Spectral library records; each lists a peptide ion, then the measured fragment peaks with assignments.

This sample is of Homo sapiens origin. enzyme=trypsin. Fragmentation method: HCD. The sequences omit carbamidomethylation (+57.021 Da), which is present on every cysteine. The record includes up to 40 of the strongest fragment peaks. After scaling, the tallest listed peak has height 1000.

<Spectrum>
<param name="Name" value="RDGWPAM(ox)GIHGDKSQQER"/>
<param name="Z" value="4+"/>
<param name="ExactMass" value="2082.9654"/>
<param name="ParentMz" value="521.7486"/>
<mass>145.178 146.832 147.113 159.092 162.253 167.057 175.120 195.089 225.046 240.098 244.124 267.789 272.135 292.651 299.063 301.061 302.060 304.160 307.116 329.158 346.977 470.227 474.237 487.242 502.590 515.235 542.763 560.292 599.307 614.320 647.308 669.329 683.328 775.410 908.469 947.461 948.452 1084.504 1086.257</mass>
<rel>59 43 46 100 60 134 162 63 74 75 291 82 75 129 522 635 104 89 1000 152 145 102 83 670 132 910 651 97 114 95 124 116 284 280 103 526 109 117 87</rel>
<ion>"" "" "" "immonium W" "" "" "y1" "int. HG" "" "" "" "" "b2" "" "" "" "" "y2" "" "b3" "" "" "y8(2+)" "a4" "" "b4" "y9(2+)" "" "y10(2+)" "" "y5" "" "b6" "y6" "" "y8" "" "y9" ""</ion>
</Spectrum>
Confidence in the match: secure

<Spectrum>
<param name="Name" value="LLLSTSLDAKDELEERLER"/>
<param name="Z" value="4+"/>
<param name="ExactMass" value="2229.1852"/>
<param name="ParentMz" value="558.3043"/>
<mass>116.071 120.081 129.103 143.082 155.118 161.092 171.077 173.129 175.119 185.165 187.144 189.087 199.181 201.124 213.160 215.139 227.176 243.110 245.186 258.109 269.186 284.161 296.197 314.208 316.150 344.255 353.182 371.194 399.297 409.283 417.246 427.292 694.365 702.392 751.878 808.418 851.934 902.459 945.973 1073.554</mass>
<rel>40 23 75 41 36 70 54 141 125 65 117 64 1000 138 200 596 445 29 161 66 53 88 31 727 31 90 23 50 56 32 23 170 44 31 63 23 49 35 47 38</rel>
<ion>"" "" "" "" "" "int. ST-CO" "int. ST-H2O" "int. LS-CO" "y1" "" "" "int. ST" "a2" "int. LS" "" "" "b2" "" "" "" "" "" "int. LLS-H2O" "int. LLS" "int. SLD" "" "" "" "a4" "b4-H2O" "y3" "b4" "y11(2+)" "y5" "y12(2+)" "y13(2+)" "y14(2+)" "y15(2+)" "y16(2+)" "y8"</ion>
</Spectrum>
Confidence in the match: secure